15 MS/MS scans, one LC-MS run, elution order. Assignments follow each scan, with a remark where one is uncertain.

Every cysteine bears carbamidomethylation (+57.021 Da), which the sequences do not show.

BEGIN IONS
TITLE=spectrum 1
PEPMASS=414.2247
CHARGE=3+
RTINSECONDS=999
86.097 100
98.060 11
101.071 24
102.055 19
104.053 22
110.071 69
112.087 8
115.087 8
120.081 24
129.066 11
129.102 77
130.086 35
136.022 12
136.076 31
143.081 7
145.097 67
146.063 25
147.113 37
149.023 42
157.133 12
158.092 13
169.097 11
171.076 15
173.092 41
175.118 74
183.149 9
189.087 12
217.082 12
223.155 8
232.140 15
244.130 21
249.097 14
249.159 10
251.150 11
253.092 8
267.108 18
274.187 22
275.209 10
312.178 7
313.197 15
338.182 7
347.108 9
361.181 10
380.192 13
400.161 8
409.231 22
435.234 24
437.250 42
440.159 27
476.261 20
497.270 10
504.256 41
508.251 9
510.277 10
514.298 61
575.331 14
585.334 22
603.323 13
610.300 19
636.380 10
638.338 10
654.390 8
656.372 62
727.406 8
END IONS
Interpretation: RSPYVQTPHR
Probability correct: 99%
Alternatives: none in contention
Peak labels: 101.07: imm(Q); 110.07: imm(H); 112.09: imm(R-NH3); 136.08: imm(Y); 158.09: y1-NH3; 175.12: y1; 312.18: y2; 313.20: a3; 409.23: y3; 476.26: a4; 504.26: b4; 510.28: y4; 575.33: a5; 603.32: b5; 638.34: y5
Apparently also in the isolation window: TAAAPIER, charge 2, m/z 414.73; its peaks: 173.09: b2; 244.13: b3; 514.30: y4; 585.33: y5; 656.37: y6; 727.41: y7

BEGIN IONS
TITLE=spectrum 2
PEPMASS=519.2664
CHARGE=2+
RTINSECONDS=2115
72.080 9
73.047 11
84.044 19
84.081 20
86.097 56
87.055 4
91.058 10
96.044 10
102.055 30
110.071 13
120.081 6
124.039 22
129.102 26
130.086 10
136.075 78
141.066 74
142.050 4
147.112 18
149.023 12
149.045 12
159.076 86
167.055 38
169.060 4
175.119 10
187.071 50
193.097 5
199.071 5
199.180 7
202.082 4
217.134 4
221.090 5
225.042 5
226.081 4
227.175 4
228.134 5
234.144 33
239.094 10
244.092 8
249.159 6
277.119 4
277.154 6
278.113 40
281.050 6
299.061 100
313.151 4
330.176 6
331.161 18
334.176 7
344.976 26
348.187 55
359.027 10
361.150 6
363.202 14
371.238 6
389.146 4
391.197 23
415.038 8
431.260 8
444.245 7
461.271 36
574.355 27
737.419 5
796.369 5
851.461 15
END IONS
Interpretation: GEGGYLINSK
Probability correct: 99%
Alternatives: none in contention
Peak labels: 84.04: imm(E-H2O); 84.08: imm(K-NH3); 86.10: imm(L/I); 87.06: imm(N); 102.06: imm(E); 129.10: y1-H2O; 130.09: y1-NH3; 136.08: imm(Y); 147.11: y1; 159.08: a2; 169.06: b2-H2O; 187.07: b2; 193.10: int. GY-CO; 199.18: int. LI-CO; 202.08: int. NS; 221.09: int. GY; 226.08: b3-H2O; 227.18: int. LI; 228.13: int. IN; 234.14: y2; 244.09: b3; 249.16: int. YL-CO; 277.15: int. YL; 278.11: int. GGY; 330.18: y3-H2O; 331.16: y3-NH3; 334.18: int. GYL; 348.19: y3; 391.20: int. GGYL; 444.25: y4-NH3; 461.27: y4; 574.36: y5; 737.42: y6; 851.46: y8

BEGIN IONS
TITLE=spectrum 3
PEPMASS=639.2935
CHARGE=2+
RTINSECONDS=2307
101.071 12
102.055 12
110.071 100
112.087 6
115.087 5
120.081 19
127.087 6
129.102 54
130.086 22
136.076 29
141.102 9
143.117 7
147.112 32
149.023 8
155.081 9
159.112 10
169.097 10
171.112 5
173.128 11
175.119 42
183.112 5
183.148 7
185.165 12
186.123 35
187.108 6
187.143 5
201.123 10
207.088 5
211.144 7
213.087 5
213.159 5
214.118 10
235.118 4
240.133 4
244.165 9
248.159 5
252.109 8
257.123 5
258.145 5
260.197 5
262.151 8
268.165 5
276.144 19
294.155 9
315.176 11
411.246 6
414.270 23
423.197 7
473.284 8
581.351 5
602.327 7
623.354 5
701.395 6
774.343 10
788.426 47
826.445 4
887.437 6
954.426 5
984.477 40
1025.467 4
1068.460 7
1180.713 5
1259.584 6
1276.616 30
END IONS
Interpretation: AQPDQAFEESR
Probability correct: 60%
Alternatives: none in contention
Peak labels: 101.07: imm(Q); 102.06: imm(E); 112.09: imm(R-NH3); 120.08: imm(F); 175.12: y1; 262.15: y2

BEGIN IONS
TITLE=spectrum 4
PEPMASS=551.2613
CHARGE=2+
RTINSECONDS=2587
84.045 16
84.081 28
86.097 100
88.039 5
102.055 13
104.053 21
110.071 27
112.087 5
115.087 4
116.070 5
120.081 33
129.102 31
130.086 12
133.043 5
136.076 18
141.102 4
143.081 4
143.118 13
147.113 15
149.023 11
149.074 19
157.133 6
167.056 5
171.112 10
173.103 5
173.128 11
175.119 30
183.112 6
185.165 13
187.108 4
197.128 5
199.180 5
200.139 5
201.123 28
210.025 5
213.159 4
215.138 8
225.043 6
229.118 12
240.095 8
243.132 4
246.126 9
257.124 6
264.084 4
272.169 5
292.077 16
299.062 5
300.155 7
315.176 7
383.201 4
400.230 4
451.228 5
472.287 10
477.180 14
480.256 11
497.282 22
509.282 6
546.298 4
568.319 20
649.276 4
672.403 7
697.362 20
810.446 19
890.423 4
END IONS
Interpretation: MCIEAPPQR
Probability correct: 99%
Alternatives: none in contention
Peak labels: 84.05: imm(E-H2O); 86.10: imm(L/I); 102.06: imm(E); 104.05: imm(M); 112.09: imm(R-NH3); 133.04: imm(C(cam)); 175.12: y1; 264.08: a2; 292.08: b2; 383.20: y3-NH3; 400.23: y3; 480.26: y4-NH3; 497.28: y4; 568.32: y5; 697.36: y6; 810.45: y7

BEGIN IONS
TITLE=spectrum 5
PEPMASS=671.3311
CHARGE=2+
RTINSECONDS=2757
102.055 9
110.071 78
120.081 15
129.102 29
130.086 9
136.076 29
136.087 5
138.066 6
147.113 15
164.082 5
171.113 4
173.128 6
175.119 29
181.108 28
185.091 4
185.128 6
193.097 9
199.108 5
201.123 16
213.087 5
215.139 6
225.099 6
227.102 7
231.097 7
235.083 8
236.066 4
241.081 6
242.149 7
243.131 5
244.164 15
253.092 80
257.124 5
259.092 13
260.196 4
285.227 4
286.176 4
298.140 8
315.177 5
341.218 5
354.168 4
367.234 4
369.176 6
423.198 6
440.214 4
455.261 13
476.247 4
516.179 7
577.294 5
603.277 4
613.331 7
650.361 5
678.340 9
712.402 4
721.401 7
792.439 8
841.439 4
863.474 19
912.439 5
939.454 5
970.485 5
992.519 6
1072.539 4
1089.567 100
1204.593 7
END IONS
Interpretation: HDPEAAAYLQAR
Probability correct: 99%
Alternatives: none in contention
Peak labels: 102.06: imm(E); 110.07: imm(H); 136.08: imm(Y); 175.12: y1; 185.09: int. DP-CO; 199.11: int. PE-CO; 213.09: int. DP; 225.10: a2; 227.10: int. PE; 235.08: b2-H2O; 242.15: int. LQ; 253.09: b2; 298.14: int. PEA; 369.18: int. PEAA; 440.21: int. PEAAA; 476.25: int. AYLQ; 603.28: int. PEAAAY; 650.36: y5; 721.40: y6; 792.44: y7; 863.47: y8; 992.52: y9; 1072.54: y10-NH3; 1089.57: y10; 1204.59: y11

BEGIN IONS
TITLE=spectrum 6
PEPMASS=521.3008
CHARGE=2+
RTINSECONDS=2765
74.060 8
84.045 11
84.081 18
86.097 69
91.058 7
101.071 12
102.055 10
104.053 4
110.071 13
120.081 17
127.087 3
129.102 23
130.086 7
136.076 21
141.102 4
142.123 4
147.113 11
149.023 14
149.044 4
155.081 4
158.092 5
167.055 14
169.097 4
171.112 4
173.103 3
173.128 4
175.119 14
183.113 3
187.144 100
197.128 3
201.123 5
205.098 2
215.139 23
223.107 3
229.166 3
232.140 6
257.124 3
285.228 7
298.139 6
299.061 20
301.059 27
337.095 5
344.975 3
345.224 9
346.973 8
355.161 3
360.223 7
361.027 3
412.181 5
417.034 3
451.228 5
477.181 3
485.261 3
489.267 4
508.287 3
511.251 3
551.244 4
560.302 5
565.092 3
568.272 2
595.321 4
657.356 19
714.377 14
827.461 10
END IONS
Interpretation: TILGPAENVK
Probability correct: 99%
Alternatives: none in contention
Peak labels: 74.06: a1; 84.05: imm(E-H2O); 84.08: imm(K-NH3); 86.10: imm(L/I); 102.06: imm(E); 127.09: int. GP-CO; 129.10: y1-H2O; 130.09: y1-NH3; 141.10: int. PA-CO; 147.11: y1; 155.08: int. GP; 169.10: int. PA; 171.11: int. LG; 187.14: a2; 197.13: b2-H2O; 215.14: b2; 298.14: int. PAE; 355.16: int. GPAE; 360.22: y3; 412.18: int. PAEN; 489.27: y4; 511.25: int. PAENV; 560.30: y5; 657.36: y6; 714.38: y7; 827.46: y8

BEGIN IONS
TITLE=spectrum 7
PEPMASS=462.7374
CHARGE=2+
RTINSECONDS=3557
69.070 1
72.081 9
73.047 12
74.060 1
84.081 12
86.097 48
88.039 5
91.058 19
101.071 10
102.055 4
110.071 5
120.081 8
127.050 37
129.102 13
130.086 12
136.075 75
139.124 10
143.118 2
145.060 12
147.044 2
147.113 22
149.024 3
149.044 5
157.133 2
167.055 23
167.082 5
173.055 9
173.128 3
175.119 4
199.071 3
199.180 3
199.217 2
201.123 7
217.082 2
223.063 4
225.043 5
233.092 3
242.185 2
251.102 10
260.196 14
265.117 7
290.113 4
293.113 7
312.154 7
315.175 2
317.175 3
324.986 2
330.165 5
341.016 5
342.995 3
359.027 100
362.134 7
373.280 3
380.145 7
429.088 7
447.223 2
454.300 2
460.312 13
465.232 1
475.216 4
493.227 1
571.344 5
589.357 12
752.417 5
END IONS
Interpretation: GDYESLIK
Probability correct: 99%
Alternatives: none in contention
Peak labels: 84.08: imm(K-NH3); 86.10: imm(L/I); 88.04: imm(D); 102.06: imm(E); 129.10: y1-H2O; 130.09: y1-NH3; 136.08: imm(Y); 145.06: a2; 147.11: y1; 173.06: b2; 242.19: y2-H2O; 260.20: y2; 312.15: int. ESL-H2O; 330.17: int. ESL; 362.13: int. YES-H2O; 373.28: y3; 380.15: int. YES; 460.31: y4; 493.23: int. YESL; 571.34: y5-H2O; 589.36: y5; 752.42: y6

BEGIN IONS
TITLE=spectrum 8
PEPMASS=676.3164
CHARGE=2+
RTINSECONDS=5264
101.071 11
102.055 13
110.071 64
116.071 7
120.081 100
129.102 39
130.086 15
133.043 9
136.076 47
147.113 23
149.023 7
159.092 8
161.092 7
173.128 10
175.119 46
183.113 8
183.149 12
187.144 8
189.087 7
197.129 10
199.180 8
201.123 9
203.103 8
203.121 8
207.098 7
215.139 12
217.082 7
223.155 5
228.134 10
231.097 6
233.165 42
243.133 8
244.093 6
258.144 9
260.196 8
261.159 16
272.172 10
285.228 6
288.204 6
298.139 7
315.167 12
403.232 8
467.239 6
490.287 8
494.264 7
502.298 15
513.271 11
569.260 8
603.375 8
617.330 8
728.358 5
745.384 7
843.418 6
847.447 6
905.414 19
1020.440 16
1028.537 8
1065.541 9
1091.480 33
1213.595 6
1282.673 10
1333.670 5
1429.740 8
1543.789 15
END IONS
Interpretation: FLADCQDVLDR
Probability correct: 99%
Alternatives: none in contention
Peak labels: 101.07: imm(Q); 120.08: imm(F); 133.04: imm(C(cam)); 175.12: y1; 233.17: a2; 261.16: b2; 403.23: y3; 502.30: y4; 617.33: y5; 728.36: y6-NH3; 745.38: y6; 905.41: y7; 1020.44: y8; 1091.48: y9

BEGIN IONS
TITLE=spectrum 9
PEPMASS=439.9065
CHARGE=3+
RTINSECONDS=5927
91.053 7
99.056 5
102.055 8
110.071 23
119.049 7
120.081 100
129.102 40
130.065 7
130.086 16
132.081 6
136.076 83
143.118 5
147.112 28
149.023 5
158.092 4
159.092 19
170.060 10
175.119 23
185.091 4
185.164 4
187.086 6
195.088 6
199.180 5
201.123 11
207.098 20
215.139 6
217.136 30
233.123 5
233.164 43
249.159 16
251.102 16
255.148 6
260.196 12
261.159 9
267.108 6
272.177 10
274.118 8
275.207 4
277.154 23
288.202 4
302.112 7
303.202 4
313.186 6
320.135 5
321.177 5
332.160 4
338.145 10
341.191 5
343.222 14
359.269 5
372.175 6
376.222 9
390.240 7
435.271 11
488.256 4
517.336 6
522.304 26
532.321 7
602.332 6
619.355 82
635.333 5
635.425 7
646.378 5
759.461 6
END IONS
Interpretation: GSDWIIEEIKK
Probability correct: 90%
Alternatives: none in contention
Peak labels: 102.06: imm(E); 129.10: y1-H2O; 130.09: y1-NH3; 147.11: y1; 159.09: imm(W); 275.21: y2; 517.34: y4; 646.38: y5; 759.46: y6

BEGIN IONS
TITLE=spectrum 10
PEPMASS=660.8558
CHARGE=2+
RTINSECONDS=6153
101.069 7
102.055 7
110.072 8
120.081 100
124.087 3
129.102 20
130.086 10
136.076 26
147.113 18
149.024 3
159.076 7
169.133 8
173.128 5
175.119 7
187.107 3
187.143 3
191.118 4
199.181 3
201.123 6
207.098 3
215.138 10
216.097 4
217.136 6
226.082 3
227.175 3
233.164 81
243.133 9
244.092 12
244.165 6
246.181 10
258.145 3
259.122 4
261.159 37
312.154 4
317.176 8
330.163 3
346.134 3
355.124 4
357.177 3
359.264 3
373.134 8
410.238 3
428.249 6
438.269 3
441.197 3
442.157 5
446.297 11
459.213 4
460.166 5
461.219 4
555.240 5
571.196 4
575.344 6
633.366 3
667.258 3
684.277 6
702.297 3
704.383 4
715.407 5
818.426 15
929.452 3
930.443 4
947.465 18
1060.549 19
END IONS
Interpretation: LFLENEESIVK
Probability correct: 99%
Alternatives: none in contention
Peak labels: 102.06: imm(E); 120.08: imm(F); 129.10: y1-H2O; 130.09: y1-NH3; 147.11: y1; 173.13: int. SI-CO; 201.12: int. SI; 215.14: int. LE-CO; 216.10: int. EN-CO; 226.08: int. EN-H2O; 233.16: a2; 243.13: int. LE; 244.09: int. EN; 246.18: y2; 261.16: b2; 312.15: int. ESI-H2O; 330.16: int. ESI; 355.12: int. ENE-H2O; 357.18: int. LEN; 359.26: y3; 373.13: int. ENE; 446.30: y4; 460.17: int. NEES; 575.34: y5; 704.38: y6; 818.43: y7; 929.45: y8-H2O; 930.44: y8-NH3; 947.47: y8; 1060.55: y9

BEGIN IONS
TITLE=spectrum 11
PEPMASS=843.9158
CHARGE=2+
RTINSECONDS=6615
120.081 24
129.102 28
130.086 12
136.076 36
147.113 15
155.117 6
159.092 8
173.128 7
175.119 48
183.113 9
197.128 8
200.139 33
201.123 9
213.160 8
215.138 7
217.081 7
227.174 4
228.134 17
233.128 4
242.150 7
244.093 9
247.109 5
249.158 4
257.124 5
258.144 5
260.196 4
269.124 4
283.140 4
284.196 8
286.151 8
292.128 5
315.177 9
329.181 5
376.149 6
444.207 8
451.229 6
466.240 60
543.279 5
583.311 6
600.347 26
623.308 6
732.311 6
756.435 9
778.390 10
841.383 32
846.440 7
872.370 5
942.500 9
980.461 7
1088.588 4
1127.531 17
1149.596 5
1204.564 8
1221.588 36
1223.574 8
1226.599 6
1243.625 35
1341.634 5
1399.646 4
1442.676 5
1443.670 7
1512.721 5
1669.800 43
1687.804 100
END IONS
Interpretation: NLTDVFRPYDYQR
Probability correct: 99%
Alternatives: none in contention
Peak labels: 120.08: imm(F); 136.08: imm(Y); 175.12: y1; 197.13: int. LT-H2O; 200.14: a2; 215.14: int. LT; 217.08: int. TD; 228.13: b2; 286.15: y2-NH3; 292.13: int. YQ; 329.18: b3; 376.15: int. PYD; 444.21: b4; 466.24: y3; 543.28: b5; 841.38: y6; 846.44: b7; 980.46: y7-NH3; 1127.53: y8-NH3; 1204.56: b10-NH3; 1221.59: b10; 1226.60: y9-NH3; 1243.63: y9; 1442.68: y11-NH3; 1443.67: y11-NH3 iso1; 1512.72: b12

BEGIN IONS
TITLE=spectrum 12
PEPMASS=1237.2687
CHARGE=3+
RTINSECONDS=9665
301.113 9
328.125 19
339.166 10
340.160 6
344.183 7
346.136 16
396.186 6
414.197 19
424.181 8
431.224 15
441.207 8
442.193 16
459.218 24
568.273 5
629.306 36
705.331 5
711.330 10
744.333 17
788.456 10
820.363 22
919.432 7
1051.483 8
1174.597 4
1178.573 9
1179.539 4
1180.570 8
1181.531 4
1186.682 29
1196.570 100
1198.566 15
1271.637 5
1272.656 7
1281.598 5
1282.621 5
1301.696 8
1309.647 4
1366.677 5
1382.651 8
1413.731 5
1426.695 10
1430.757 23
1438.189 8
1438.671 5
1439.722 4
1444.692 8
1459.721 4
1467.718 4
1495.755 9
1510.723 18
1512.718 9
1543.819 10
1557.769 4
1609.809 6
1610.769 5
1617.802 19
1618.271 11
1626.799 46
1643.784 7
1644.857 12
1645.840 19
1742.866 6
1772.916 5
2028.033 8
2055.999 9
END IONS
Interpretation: SGSNLPSVTNPDGLREDTIFVSNLPQNIDHDVMK
Probability correct: 90%
Alternatives: none in contention
Peak labels: 328.13: b4-H2O; 340.16: int. PQN; 346.14: b4; 431.22: a5; 441.21: b5-H2O; 442.19: b5-NH3; 459.22: b5; 568.27: int. PQNID; 629.31: y5; 705.33: int. PQNIDH; 744.33: y6; 1178.57: y10-H2O; 1179.54: y10-NH3; 1196.57: y10; 1309.65: y11; 1495.76: b15; 1510.72: y13; 1609.81: y14; 1617.80: y29-NH3++

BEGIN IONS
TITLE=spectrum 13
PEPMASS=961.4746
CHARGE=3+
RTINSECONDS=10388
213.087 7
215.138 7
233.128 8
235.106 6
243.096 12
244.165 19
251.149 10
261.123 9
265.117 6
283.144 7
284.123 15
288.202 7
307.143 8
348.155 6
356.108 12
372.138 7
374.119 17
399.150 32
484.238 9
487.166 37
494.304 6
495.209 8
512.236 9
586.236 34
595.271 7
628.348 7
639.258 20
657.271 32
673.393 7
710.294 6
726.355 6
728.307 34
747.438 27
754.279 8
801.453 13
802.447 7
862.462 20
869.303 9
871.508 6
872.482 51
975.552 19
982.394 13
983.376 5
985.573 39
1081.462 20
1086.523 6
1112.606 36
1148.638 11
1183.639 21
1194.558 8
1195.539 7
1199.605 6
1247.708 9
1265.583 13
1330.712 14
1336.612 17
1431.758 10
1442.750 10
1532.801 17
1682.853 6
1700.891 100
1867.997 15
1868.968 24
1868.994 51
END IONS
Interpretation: FSGNTYFYSPYLTDNQLTYIHLPK
Probability correct: 60%
Alternatives: none in contention
Peak labels: 235.11: b2; 244.17: y2; 494.30: y4; 871.51: y7; 1442.75: y12; 1700.89: y14-H2O

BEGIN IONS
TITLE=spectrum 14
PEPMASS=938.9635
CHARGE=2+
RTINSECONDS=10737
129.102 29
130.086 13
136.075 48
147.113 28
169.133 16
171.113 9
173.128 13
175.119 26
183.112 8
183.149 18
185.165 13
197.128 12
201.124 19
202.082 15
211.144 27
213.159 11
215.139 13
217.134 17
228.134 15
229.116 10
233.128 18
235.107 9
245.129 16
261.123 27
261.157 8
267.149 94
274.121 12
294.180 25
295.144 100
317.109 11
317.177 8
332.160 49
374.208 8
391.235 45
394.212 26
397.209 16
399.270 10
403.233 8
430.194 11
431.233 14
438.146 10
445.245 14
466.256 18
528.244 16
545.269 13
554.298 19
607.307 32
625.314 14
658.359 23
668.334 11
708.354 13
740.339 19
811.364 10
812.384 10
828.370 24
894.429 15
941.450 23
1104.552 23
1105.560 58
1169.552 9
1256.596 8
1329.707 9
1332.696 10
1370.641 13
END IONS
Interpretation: FFVLNSDIICNYPFK
Probability correct: 90%
Alternatives: none in contention
Peak labels: 129.10: y1-H2O; 130.09: y1-NH3; 136.08: imm(Y); 147.11: y1; 267.15: a2; 294.18: y2; 295.14: b2; 317.11: int. NSD; 374.21: y3-NH3; 391.24: y3; 394.21: b3; 430.19: int. LNSD; 438.15: int. CNY; 554.30: y4; 668.33: y5; 828.37: y6; 941.45: y7; 1169.55: y9; 1256.60: y10; 1370.64: y11
Apparently also in the isolation window: IPYAVNIPLGEVEDAFK, charge 2, m/z 938.00; its peaks: 211.14: b2; 445.25: b4; 658.36: b6; 708.35: y6; 1104.55: y10

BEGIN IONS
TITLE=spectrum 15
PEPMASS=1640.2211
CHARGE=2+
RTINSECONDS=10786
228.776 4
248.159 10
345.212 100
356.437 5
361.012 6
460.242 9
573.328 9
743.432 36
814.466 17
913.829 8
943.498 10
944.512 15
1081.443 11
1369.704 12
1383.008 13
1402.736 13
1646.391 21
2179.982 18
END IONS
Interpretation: VMGMGQNM[Oxidation]GYDAQNDAYVDM[Oxidation]IEAGIIDPTK
Probability correct: 10%
Alternatives: VMGM[Oxidation]GQNM[Oxidation]GYDAQNDAYVDMIEAGIIDPTK 10%; VMGM[Oxidation]GQNMGYDAQNDAYVDM[Oxidation]IEAGIIDPTK 10%; VM[Oxidation]GMGQNM[Oxidation]GYDAQNDAYVDMIEAGIIDPTK 10%
Positional isomers that this scan does not fully resolve.
Peak labels (best match): 248.16: y2; 345.21: y3; 460.24: y4; 573.33: y5; 743.43: y7; 814.47: y8; 943.50: y9

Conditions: Material from Schistosoma mansoni was analysed. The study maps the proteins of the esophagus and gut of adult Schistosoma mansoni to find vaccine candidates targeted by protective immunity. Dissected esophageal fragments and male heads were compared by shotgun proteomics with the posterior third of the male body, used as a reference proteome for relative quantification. The sample: material: male head; time: adult, 45 days after mouse infection; sex: male. The sample was digested using trypsin.